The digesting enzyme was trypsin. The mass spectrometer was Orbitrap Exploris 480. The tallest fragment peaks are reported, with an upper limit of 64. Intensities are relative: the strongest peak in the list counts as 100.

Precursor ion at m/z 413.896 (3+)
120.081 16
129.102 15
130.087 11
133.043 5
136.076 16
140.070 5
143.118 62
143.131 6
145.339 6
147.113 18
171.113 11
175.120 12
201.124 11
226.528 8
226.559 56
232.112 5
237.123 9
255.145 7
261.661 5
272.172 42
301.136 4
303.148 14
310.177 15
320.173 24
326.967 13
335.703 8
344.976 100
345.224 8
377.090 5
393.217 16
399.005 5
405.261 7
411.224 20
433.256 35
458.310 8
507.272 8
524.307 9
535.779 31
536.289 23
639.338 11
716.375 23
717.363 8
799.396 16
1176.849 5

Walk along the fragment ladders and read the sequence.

The 3+ precursor ion, m/z 413.896, has neutral mass 1238.666 Da.

y-ion ladder, read starting at the C-terminus, from H2O plus a proton (19.018):
y1 147.113: +128.095 = K
y2 310.177: +163.064 = Y
y3 411.224: +101.047 = T
y4 524.307: +113.083 = L/I
y5 639.338: +115.031 = D
From the final y ion to the whole peptide (MH+): 600.34 = a gap (residues unknown)

b ladder as read from the N-terminus, with a proton (1.007) as the base:
b2 320.173: +319.166 = possibly R + Y
b3 433.256: +113.083 = L/I
b? 716.375: +283.119 = possibly P + W

Across the two ladders, b 433.256 to the complement of y 639.338: 168.09 = possibly A + P

Combined: (319.166 Da)L(168.09 Da)DLTYK. These steps give only the mass of each gap. L stands for leucine or isoleucine, which have the same mass.

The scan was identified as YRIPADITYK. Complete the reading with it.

YR weighs 319.164, for the gap of 319.166.
PA weighs 168.090, for the gap of 168.09.
The peptide's calculated mass is 1238.666 Da.

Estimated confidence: firm, 99%
Marked peaks:
y1 147.113
y2 310.177
y3 411.224
y4 524.307
y5 639.338
b2 320.173
b3 433.256
b6 716.375
y1-H2O 129.102
y1-NH3 130.087
y3-H2O 393.217
b2-NH3 303.148
a3 405.261
immonium Y 136.076